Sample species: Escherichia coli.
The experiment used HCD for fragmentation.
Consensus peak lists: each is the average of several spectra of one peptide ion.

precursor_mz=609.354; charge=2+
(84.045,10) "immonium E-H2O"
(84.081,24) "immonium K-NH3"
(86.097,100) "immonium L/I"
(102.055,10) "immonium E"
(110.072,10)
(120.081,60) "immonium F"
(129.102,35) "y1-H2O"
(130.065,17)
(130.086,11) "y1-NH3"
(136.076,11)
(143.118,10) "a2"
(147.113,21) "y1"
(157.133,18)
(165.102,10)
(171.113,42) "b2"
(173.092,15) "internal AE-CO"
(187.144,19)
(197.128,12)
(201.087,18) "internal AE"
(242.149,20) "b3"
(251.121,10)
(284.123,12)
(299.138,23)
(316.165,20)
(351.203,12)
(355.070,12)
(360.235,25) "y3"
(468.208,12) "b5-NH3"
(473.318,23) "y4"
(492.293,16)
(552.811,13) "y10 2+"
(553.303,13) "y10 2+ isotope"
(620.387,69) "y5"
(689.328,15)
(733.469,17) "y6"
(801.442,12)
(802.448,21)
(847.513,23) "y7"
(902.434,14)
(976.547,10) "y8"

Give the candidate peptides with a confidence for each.
LGAENIFLGRK
Confidence in the match: confident, 99%

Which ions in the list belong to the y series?
y1, y3, y4, y5, y6, y7, y8 and y10.

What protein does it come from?
PTS system mannitol-specific EIICBA component (mtlA, P00550), residues 496 to 506.

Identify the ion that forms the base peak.
m/z: 86.097 | Ion: immonium L/I | Description: the immonium ion of leucine or isoleucine